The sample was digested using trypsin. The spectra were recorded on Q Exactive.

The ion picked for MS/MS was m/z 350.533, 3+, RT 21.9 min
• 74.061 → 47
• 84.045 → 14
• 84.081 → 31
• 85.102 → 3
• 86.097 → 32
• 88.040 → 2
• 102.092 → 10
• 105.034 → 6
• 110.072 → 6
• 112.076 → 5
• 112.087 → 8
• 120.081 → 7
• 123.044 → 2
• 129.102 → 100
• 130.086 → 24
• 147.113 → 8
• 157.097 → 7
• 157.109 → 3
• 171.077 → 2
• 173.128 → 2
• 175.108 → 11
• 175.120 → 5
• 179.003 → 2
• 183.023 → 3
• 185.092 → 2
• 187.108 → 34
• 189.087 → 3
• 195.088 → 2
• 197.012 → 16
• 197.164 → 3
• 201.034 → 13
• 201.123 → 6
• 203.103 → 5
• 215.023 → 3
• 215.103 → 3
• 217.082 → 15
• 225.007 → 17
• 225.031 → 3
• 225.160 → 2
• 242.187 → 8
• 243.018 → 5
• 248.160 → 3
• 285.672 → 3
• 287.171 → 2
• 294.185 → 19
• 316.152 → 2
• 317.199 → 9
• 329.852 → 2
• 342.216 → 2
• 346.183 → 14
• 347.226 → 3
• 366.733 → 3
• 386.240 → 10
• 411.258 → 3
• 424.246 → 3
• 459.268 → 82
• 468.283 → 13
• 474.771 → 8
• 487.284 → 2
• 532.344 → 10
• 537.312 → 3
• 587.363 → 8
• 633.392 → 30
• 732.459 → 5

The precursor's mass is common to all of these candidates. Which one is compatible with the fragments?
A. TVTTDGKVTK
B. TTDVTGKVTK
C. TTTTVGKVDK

(B)

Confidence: 99%
Annotation: y1++ 74.061, imm(K-NH3) 84.081, imm(D) 88.040, y1-H2O 129.102, y1-NH3 130.086, y1 147.113, a2 175.108, b2-H2O 185.092, b2 203.103, y2 248.160, internal-TGK 287.171, internal-TDV 316.152, y6++ 317.199, y3 347.226, y7++ 366.733, internal-VTGK 386.240, y8++ 424.246, y9++ 474.771, y5 532.344, y6 633.392, y7 732.459